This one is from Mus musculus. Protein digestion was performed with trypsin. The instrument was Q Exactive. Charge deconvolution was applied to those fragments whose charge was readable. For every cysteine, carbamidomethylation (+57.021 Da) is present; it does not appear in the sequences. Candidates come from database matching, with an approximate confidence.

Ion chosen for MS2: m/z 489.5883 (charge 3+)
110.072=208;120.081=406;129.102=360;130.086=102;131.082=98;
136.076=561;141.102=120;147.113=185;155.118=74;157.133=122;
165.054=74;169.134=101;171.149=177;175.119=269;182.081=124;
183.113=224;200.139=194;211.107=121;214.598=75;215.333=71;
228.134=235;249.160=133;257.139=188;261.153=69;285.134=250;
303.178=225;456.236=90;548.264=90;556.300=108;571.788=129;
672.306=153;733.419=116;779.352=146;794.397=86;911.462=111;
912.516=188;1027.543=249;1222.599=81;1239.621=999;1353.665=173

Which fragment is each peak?
m/z 1239.621: y(10)
m/z 120.081: imm(F)
m/z 175.119: y(1)
m/z 285.134: internal HF
m/z 1027.543: y(8)
m/z 228.134: b(2)
m/z 110.072: imm(H)
m/z 200.139: a(2)
m/z 912.516: y(7)
m/z 257.139: internal HF-CO
m/z 1353.665: y(11)
m/z 571.788: y(9) 2+
m/z 211.107: b(2)-NH3
m/z 911.462: b(8)
m/z 556.300: y(4)
m/z 456.236: b(8) 2+
m/z 1222.599: y(10)-NH3

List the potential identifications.
INPDDVTRPHFR, 99%

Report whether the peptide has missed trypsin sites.
None were missed.